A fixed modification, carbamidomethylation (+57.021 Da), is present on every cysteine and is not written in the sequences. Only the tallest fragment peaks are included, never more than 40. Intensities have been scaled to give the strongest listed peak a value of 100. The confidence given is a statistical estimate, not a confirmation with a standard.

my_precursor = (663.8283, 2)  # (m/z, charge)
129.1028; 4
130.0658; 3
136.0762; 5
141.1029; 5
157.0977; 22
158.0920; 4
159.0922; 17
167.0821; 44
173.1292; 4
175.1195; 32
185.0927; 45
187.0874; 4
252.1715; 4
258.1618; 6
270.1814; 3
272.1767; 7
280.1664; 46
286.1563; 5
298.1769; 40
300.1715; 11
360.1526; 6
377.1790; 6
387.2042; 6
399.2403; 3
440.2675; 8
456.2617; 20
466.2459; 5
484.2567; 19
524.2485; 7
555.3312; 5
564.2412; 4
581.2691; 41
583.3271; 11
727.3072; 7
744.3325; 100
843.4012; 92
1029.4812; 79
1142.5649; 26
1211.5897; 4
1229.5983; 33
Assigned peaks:
y1: 175.12
y3: 377.18
y4: 524.25
y5: 581.27
y6: 744.33
y7: 843.40
y8: 1029.48
y9: 1142.56
y10: 1229.60
b2: 185.09
b3: 298.18
b4: 484.26
b5: 583.33
y1-NH3: 158.09
y3-NH3: 360.15
y5-NH3: 564.24
y6-NH3: 727.31
y10-H2O: 1211.59
b2-H2O: 167.08
b3-H2O: 280.17
b4-H2O: 466.25
a2: 157.10
a3: 270.18
a4: 456.26
a5: 555.33
int(WV-CO): 258.16
int(LW-CO): 272.18
int(WV): 286.16
int(LW): 300.17
int(SLW): 387.20
int(LWV): 399.24
immonium Y: 136.08
immonium W: 159.09
Leading candidate: PSLWVYGFSDR
Match confidence: 0.99
Modifications: none | Elemental formula: C63H87N15O17 | Monoisotopic mass: 1325.6404 Da | Bonds covered: 9 of 10 | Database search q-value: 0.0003 | Protein: Beta-crystallin B1 (CRYBB1, P53674) | Order taken from the database: S9-D10

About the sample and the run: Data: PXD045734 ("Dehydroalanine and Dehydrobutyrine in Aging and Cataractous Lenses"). The sample is from Homo sapiens. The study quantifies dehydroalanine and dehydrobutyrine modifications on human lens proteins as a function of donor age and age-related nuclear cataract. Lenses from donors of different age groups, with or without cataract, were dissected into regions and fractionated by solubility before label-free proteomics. Conditions of this sample: material: lens fiber cells; extract: urea-insoluble fraction; lens region: inner nucleus. The digest was prepared with trypsin. MS/MS on Q Exactive, fragmentation by HCD.